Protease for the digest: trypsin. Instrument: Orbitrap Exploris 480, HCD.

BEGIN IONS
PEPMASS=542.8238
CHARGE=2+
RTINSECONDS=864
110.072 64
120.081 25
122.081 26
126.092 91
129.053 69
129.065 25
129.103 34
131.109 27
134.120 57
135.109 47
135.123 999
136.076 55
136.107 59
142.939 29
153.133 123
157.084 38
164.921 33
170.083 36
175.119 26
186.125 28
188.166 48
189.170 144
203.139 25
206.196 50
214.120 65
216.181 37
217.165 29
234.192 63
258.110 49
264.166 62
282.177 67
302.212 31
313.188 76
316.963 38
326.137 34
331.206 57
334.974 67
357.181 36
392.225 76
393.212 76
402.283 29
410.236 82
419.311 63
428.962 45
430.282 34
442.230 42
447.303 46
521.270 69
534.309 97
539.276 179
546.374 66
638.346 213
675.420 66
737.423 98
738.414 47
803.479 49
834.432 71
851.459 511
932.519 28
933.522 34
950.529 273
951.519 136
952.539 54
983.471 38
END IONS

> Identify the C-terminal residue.
Lysine, K.

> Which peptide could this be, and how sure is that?
K[Label:13C(6)]VNVVEQEK[Label:13C(6)]
P(correct): 99%

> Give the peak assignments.
| m/z | ion |
|---|---|
| 153.133 | y1 +K[Label:13C(6)] |
| 282.177 | y2 +E |
| 410.236 | y3 +Q |
| 539.276 | y4 +E |
| 638.346 | y5 +V |
| 737.423 | y6 +V |
| 851.459 | y7 +N |
| 950.529 | y8 +V |
| 234.192 | b2 +K[Label:13C(6)]V |
| 447.303 | b4 +NV |
| 546.374 | b5 +V |
| 675.420 | b6 +E |
| 803.479 | b7 +Q |
| 932.519 | b8 +E |
| 135.123 | y1-H2O |
| 136.107 | y1-NH3 |
| 264.166 | y2-H2O |
| 392.225 | y3-H2O |
| 393.212 | y3-NH3 |
| 521.270 | y4-H2O |
| 834.432 | y7-NH3 |
| 216.181 | b2-H2O |
| 217.165 | b2-NH3 |
| 331.206 | b3-NH3 |
| 430.282 | b4-NH3 |
| 206.196 | a2 |
| 419.311 | a4 |
| 534.309 | p-NH3++ |
| 186.125 | internal VN-CO |
| 214.120 | internal VN |
| 258.110 | internal EQ |
| 313.188 | internal VNV |
| 357.181 | internal VEQ |
| 442.230 | internal NVVE |

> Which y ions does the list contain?
y1, y2, y3, y4, y5, y6, y7 and y8.